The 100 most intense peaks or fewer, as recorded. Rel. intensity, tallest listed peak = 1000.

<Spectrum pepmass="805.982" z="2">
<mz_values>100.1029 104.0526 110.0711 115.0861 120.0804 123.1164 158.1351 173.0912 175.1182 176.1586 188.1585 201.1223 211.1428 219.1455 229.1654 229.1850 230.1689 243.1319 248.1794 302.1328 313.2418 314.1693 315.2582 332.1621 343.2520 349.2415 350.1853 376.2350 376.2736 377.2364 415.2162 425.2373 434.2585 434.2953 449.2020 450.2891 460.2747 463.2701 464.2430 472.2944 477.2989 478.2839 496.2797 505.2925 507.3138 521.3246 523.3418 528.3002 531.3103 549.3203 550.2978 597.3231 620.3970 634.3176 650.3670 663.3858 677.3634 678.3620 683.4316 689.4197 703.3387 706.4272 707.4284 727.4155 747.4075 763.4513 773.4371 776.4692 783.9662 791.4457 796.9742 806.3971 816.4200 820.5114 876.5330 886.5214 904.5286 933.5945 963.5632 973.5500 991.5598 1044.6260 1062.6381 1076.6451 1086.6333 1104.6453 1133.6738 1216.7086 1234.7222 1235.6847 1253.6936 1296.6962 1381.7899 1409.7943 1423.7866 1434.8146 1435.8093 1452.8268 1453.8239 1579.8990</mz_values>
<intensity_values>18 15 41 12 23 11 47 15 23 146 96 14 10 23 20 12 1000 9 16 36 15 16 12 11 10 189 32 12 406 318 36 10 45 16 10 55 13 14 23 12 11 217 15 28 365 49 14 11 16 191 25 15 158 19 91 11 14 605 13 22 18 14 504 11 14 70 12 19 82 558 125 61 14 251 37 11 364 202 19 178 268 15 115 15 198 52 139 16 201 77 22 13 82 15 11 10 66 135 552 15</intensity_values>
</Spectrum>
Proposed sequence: [TMT6plex]-FTAELISIMK[TMT6plex]
Probability correct: 99%
Modifications: a TMT 6/10/11-plex tag on the N-terminus and a TMT 6/10/11-plex tag on K10
Theoretical neutral mass: 1609.9519 Da
Explained intensity: 78%
Bond coverage: 9 of 9
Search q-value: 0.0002
Organism: Nematostella vectensis
Measured neutral mass: 1609.949 Da
Order not fixed by the main ion series: none
Labelled peaks: imm M = 104.05, imm F = 120.08, internal TA = 173.09, internal IS = 201.12, whole tag = 230.17, internal EL = 243.13, internal TAE = 302.13, internal AEL = 314.17, internal SIM = 332.16, a1 = 349.24, y1 = 376.27, b1 = 377.24, internal TAEL = 415.22, a2 = 450.29, b2-H2O = 460.27, b2 = 478.28, y2 = 507.31, a3 = 521.32, b3-H2O = 531.31, b3 = 549.32, y3 = 620.40, a4 = 650.37, b4 = 678.36, y4-H2O = 689.42, y4 = 707.43, a5 = 763.45, b5-H2O = 773.44, b5 = 791.45, precursor-H2O^2 = 796.97, y5 = 820.51, a6 = 876.53, b6-H2O = 886.52, b6 = 904.53, y6 = 933.59, a7 = 963.56, b7-H2O = 973.55, b7 = 991.56, y7-H2O = 1044.63, y7 = 1062.64, a8 = 1076.65, b8-H2O = 1086.63, b8 = 1104.65, y8 = 1133.67, y9-H2O = 1216.71, y9 = 1234.72, b9 = 1235.68

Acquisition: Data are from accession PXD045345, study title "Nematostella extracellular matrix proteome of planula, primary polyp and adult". The sample analysed here came from Nematostella vectensis. Experimental condition: material: decellularized mesoglea (extracellular matrix). Protease for the digest: trypsin. Spectrometer: Q Exactive.